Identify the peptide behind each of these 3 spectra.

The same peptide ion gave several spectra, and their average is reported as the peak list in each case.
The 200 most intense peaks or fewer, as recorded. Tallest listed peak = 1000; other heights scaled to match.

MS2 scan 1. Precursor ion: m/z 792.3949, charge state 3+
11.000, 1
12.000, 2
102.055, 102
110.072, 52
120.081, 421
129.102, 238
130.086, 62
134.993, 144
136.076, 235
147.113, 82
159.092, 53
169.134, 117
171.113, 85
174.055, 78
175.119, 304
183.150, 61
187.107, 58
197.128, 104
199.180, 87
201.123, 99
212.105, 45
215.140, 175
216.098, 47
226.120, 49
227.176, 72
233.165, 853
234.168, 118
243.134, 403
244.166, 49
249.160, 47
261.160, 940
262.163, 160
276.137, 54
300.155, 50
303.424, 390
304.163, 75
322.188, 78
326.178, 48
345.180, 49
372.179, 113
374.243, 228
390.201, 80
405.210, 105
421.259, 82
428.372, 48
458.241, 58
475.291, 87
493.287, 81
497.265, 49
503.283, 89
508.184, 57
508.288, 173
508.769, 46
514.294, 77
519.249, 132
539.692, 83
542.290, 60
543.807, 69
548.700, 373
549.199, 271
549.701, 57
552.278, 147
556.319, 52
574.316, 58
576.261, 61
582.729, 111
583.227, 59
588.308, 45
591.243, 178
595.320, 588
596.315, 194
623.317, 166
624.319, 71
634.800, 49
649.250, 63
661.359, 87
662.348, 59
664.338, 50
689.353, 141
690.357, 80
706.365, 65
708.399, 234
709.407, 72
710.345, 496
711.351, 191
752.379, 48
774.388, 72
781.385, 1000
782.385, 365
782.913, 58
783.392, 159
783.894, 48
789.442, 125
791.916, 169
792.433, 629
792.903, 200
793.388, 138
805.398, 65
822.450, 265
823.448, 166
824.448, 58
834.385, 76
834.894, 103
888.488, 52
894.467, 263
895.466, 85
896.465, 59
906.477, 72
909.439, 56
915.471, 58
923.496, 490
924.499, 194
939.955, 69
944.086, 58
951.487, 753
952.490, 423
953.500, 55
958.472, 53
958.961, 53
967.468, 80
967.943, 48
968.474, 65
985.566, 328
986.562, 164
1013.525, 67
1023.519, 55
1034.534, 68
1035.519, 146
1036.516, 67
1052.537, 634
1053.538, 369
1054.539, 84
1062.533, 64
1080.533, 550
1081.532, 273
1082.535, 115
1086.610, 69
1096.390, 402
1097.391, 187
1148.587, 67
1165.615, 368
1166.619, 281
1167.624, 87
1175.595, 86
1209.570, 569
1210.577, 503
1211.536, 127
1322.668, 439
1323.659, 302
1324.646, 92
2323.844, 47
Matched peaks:
Imm-E 102.055
Imm-F 120.081
y1 175.119
internal-EGI 300.155
y2 304.163
internal-IEE 372.179
internal-FIE 390.201
y3 405.210
internal-FIEE 519.249
y4 552.278
y5 623.317
y5 iso1 624.319
y6 710.345
y6 iso1 711.351
y7 781.385
y7 iso1 782.385
y7 iso2 783.392
y8 894.467
y8 iso1 895.466
y8 iso2 896.465
y9 951.487
y9 iso1 952.490
y9 iso2 953.500
b10-H2O 1035.519
b10-H2O iso1 1036.516
y10-H2O 1062.533
y10 1080.533
y10 iso1 1081.532
y10 iso2 1082.535
b11-H2O 1148.587
y11 1209.570
y11 iso1 1210.577
y12 1322.668
y12 iso1 1323.659
y12 iso2 1324.646
Possible peptides:
1) QVCAAAKSFFIEEGIASAFTER | 99%

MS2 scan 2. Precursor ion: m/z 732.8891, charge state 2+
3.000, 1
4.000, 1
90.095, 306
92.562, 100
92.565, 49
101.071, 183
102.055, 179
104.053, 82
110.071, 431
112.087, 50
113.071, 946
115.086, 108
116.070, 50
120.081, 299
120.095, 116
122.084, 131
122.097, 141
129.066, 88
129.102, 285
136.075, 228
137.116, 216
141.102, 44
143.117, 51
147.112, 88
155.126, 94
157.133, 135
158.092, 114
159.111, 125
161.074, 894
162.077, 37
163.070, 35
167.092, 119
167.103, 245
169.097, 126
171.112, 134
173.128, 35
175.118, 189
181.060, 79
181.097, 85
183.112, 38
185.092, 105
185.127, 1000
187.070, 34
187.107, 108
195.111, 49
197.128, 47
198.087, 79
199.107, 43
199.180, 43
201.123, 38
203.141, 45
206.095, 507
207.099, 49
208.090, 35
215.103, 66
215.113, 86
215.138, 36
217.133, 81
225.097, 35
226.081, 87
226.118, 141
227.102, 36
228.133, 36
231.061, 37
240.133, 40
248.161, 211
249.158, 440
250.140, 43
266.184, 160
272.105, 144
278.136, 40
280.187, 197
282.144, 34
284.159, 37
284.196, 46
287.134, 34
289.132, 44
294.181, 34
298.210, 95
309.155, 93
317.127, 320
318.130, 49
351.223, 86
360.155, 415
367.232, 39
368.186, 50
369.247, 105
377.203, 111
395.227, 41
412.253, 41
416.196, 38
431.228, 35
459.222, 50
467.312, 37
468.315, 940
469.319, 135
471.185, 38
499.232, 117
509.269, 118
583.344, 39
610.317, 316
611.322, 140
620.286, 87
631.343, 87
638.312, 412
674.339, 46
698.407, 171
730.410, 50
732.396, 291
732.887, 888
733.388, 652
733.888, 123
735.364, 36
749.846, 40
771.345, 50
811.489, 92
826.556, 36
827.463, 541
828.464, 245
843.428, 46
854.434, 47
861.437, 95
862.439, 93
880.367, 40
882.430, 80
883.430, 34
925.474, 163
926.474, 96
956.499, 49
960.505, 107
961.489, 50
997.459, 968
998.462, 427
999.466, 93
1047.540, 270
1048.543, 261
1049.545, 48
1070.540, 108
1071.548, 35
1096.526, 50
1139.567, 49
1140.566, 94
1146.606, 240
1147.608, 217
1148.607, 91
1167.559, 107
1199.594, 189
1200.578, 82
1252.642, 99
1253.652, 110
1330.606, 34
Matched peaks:
Imm-E 102.055
Imm-F 120.081
y1 185.127
b2-NH3 249.158
b2 266.184
internal-VAL 284.196
y2 298.210
internal-PFD 360.155
a3 367.232
b6++ 368.186
y3 369.247
b3 395.227
internal-PFDV 459.222
y4 468.315
y4 iso1 469.319
b8++ 499.232
b4 509.269
y5 583.344
a5 610.317
a5 iso1 611.322
b5 638.312
y6 730.410
precursor++ 732.887
precursor++ iso1 733.388
precursor++ iso2 733.888
b6 735.364
y7 827.463
y7 iso1 828.464
a7 854.434
b7 882.430
b7 iso1 883.430
y8 956.499
b8 997.459
b8 iso1 998.462
b8 iso2 999.466
y9 1070.540
y9 iso1 1071.548
b9 1096.526
a10 1139.567
b10 1167.559
y10 1199.594
y10 iso1 1200.578
Possible peptides:
1) VR[Label:13C(6)15N(4)]ENEPFDVALR[Label:13C(6)15N(4)] | 99%

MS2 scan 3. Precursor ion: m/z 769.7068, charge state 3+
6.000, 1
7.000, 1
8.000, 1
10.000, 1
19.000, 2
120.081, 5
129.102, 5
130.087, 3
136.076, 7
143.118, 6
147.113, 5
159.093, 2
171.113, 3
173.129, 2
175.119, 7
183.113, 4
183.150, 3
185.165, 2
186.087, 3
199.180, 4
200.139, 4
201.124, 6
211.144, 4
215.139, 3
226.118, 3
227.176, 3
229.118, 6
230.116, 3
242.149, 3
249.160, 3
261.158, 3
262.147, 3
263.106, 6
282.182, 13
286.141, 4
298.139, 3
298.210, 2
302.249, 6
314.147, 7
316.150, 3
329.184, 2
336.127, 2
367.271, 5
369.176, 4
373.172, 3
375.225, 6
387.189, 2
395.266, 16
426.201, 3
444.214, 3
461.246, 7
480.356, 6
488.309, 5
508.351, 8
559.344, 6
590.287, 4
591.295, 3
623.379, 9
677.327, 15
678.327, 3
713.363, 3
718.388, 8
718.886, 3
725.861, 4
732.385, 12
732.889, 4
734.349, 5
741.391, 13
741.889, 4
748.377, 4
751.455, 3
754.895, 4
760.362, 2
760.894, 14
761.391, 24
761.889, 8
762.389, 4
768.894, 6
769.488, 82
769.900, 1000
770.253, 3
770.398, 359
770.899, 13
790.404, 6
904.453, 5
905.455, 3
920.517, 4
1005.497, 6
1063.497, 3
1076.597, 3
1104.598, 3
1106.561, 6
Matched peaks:
a2 173.129
y1 175.119
b2-H2O 183.113
b2 201.124
y2 262.147
internal-TNL 329.184
y7-NH3++ 387.189
y4-NH3 444.214
y4 461.246
y5 590.287
y5 iso1 591.295
y6 677.327
y6 iso1 678.327
y7 790.404
y8 904.453
y8 iso1 905.455
y9 1005.497
y10 1106.561
Possible peptides:
1) LSS[Malonyl]AVTNLNNTTTNLSEAQSR | 99%

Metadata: Species sampled: Escherichia coli. The peptide ions were fragmented by HCD.